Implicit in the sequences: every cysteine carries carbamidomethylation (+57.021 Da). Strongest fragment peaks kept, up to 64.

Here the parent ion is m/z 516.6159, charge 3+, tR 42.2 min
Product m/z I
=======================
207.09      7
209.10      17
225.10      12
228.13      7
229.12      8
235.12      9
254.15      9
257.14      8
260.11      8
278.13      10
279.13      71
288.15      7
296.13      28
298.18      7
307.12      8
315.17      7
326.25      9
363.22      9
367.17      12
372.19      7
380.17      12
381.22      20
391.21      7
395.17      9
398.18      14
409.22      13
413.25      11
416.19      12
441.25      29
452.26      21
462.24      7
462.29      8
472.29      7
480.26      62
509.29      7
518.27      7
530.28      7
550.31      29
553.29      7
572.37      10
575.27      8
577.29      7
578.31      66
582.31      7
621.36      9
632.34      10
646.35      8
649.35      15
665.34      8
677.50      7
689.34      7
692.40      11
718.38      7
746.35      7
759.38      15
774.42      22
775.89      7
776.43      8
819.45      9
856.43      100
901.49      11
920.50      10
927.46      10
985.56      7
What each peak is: y2 +PY = 279.13; y3 +H = 416.19; y6 +PVF = 759.38; y7 +P = 856.43; y8 +A = 927.46; b3 +LVL = 326.25; b7 = 692.40; y3-H2O = 398.18; precursor++ = 774.42; internal ASH-H2O = 278.13; internal ASH = 296.13; internal ASHA = 367.17; internal LASH = 409.22; internal PPVF = 441.25; internal PPVFH = 578.31
Peptide: LVLASHAPPVFHPY (0.85); alternatively anything else (0.15)
Modifications: none
Elemental formula: C76H110N18O17
Calculated mass: 1546.8296 Da
Error: -2.4 ppm
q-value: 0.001
Neutral mass: 1546.826 Da
Peptide ends: one end was not made by the enzyme
Residues whose order the peaks leave open: L1-L3, A4-H6, P9-F11, P13-Y14

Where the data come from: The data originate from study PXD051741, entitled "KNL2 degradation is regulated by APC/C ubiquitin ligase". The sample material stems from Arabidopsis thaliana. Experimental condition: extract: IgG bead affinity purification, in-gel tryptic digest. The protease used was trypsin. The mass spectrometer used for acquisition was maXis.